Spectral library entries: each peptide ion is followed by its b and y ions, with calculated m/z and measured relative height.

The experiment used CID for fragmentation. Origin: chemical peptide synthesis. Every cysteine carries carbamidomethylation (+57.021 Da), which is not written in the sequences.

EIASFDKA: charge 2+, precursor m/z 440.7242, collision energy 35
• 218.150=13 [y2+]
• 243.134=10 [b2+]
• 284.142=2 [y5++]
• 314.171=3 [b3+]
• 319.661=27 [y6++]
• 333.177=65 [y3+]
• 376.203=3 [y7++]
• 396.200=3 [b7++]
• 401.203=2 [b4+]
• 480.245=100 [y4+]
• 567.277=68 [y5+]
• 638.314=62 [y6+]
• 663.298=1 [b6+]
• 751.398=2 [y7+]
• 791.393=1 [b7+]

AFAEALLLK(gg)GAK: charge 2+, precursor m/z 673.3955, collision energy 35
• 218.150=2 [y2+]
• 219.113=8 [b2+]
• 275.171=45 [y3+]
• 290.150=8 [b3+]
• 372.242=3 [y6++]
• 419.193=11 [b4+]
• 428.784=4 [y7++]
• 464.303=4 [y8++]
• 490.230=15 [b5+]
• 517.309=84 [y4+]
• 528.824=11 [y9++]
• 536.313=3 [b9++]
• 564.824=49 [b10++]
• 600.343=8 [b11++]
• 603.314=42 [b6+]
• 630.393=100 [y5+]
• 637.877=13 [y11++]
• 716.398=52 [b7+]
• 743.477=84 [y6+]
• 829.482=49 [b8+]
• 856.561=57 [y7+]
• 927.599=47 [y8+]
• 1056.641=18 [y9+]
• 1071.620=43 [b9+]
• 1127.678=15 [y10+]
• 1128.641=11 [b10+]
• 1199.678=26 [b11+]

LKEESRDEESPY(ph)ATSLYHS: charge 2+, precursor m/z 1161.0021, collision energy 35
• 406.172=4 [y3+]
• 519.256=2 [y4+]
• 603.247=3 [y10++]
• 606.288=6 [y5+]
• 650.804=2 [b11++]
• 707.336=8 [y6+]
• 743.405=4 [b6+]
• 772.319=11 [b12++]
• 778.373=25 [y7+]
• 789.803=9 [y13++]
• 858.432=55 [b7+]
• 901.878=6 [b15++]
• 911.370=4 [y15++]
• 958.420=25 [b16++]
• 975.891=11 [y16++]
• 987.474=39 [b8+]
• 1021.403=15 [y8+]
• 1039.951=47 [b17++]
• 1104.460=34 [y18++]
• 1108.481=100 [b18++]
• 1116.517=75 [b9+]
• 1118.455=30 [y9+]
• 1203.549=38 [b10+]
• 1205.487=37 [y10+]
• 1463.573=11 [y12+]
• 1543.631=12 [b12+]
• 1578.600=6 [y13+]
• 1614.668=10 [b13+]
• 1715.716=2 [b14+]
• 1821.733=3 [y15+]
• 1915.832=17 [b16+]

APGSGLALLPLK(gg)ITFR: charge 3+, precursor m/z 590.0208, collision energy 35
• 175.119=2 [y1+]
• 226.119=1 [b3+]
• 268.663=1 [y4++]
• 313.151=2 [b4+]
• 322.187=11 [y2+]
• 370.172=1 [b5+]
• 389.732=11 [y5++]
• 423.235=15 [y3+]
• 446.274=2 [y6++]
• 483.256=6 [b6+]
• 494.801=100 [y7++]
• 536.319=32 [y4+]
• 551.343=12 [y8++]
• 554.293=12 [b7+]
• 607.885=4 [y9++]
• 616.872=3 [b12++]
• 643.403=7 [y10++]
• 667.377=32 [b8+]
• 673.414=4 [b13++]
• 699.945=5 [y11++]
• 723.938=3 [b14++]
• 728.456=9 [y12++]
• 771.972=8 [y13++]
• 778.457=16 [y5+]
• 780.461=53 [b9+]
• 797.472=3 [b15++]
• 800.483=33 [y14++]
• 849.009=3 [y15++]
• 877.514=2 [b10+]
• 891.541=4 [y6+]
• 988.594=26 [y7+]
• 990.598=6 [b11+]
• 1101.678=1 [y8+]

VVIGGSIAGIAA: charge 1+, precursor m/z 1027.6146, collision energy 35
• 513.303=2 [b6+]
• 626.387=4 [b7+]
• 697.424=11 [b8+]
• 716.394=5 [y9+]
• 754.446=28 [b9+]
• 829.478=7 [y10+]
• 867.530=100 [b10+]
• 938.567=71 [b11+]

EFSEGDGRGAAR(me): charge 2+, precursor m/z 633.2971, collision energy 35
• 189.135=6 [y1+]
• 260.172=3 [y2+]
• 277.118=2 [b2+]
• 301.180=100 [y6++]
• 331.209=2 [y3+]
• 358.694=2 [y7++]
• 387.204=33 [y8++]
• 388.230=22 [y4+]
• 451.726=4 [y9++]
• 468.196=1 [b9++]
• 493.193=1 [b4+]
• 495.242=10 [y10++]
• 539.233=2 [b11++]
• 568.776=80 [y11++]
• 601.353=51 [y6+]
• 665.241=5 [b6+]
• 773.401=2 [y8+]
• 878.364=5 [b8+]
• 935.385=1 [b9+]
• 989.476=2 [y10+]
• 1006.422=2 [b10+]
• 1077.460=17 [b11+]

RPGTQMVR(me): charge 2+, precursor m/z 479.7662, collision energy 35
• 189.135=51 [y1+]
• 254.161=17 [b2+]
• 288.203=4 [y2+]
• 311.183=3 [b3+]
• 336.168=4 [b6++]
• 385.703=6 [b7++]
• 401.716=43 [y7++]
• 412.230=3 [b4+]
• 419.243=3 [y3+]
• 540.289=10 [b5+]
• 547.302=4 [y4+]
• 648.350=7 [y5+]
• 671.329=30 [b6+]
• 705.371=26 [y6+]
• 770.398=100 [b7+]
• 802.424=98 [y7+]

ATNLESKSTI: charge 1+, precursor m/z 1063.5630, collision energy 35
• 320.182=1 [y3+]
• 400.219=11 [b4+]
• 448.277=16 [y4+]
• 529.262=32 [b5+]
• 535.309=39 [y5+]
• 616.294=28 [b6+]
• 664.351=11 [y6+]
• 744.389=36 [b7+]
• 777.435=11 [y7+]
• 831.421=100 [b8+]
• 891.478=8 [y8+]
• 932.468=65 [b9+]
• 992.526=4 [y9+]